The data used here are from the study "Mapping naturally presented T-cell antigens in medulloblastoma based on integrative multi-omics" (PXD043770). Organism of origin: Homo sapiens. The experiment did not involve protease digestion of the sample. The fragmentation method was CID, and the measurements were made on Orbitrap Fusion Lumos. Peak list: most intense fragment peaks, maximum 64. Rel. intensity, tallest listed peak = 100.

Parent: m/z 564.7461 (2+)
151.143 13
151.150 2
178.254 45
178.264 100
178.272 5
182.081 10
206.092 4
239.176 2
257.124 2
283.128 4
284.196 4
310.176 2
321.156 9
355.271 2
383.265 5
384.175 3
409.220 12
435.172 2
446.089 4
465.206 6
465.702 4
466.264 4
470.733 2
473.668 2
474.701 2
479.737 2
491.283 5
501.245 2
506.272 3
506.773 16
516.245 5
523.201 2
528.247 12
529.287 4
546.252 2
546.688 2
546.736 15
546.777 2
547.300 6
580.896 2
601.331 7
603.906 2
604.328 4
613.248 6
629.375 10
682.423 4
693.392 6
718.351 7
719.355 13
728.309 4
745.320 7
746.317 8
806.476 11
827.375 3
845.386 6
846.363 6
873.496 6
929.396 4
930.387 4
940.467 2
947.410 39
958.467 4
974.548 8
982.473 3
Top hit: SPPSFDNTTY
Est. probability: 90%
Molecular formula: C50H69N11O19
Calculated monoisotopic mass: 1127.4771 Da
Share of listed intensity explained: 18%
Cleavages seen: 4 of 9
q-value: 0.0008
Taxon: Homo sapiens
Measured neutral mass: 1127.478 Da
Order not fixed by the main ion series: S1-F5, D6-N7
Assigned peaks:
182.081 → y(1)
283.128 → y(2)
384.175 → y(3)
516.245 → b(5)
613.248 → y(5)
745.320 → b(7)
846.363 → b(8)
929.396 → b(9)-H2O
930.387 → b(9)-NH3
947.410 → b(9)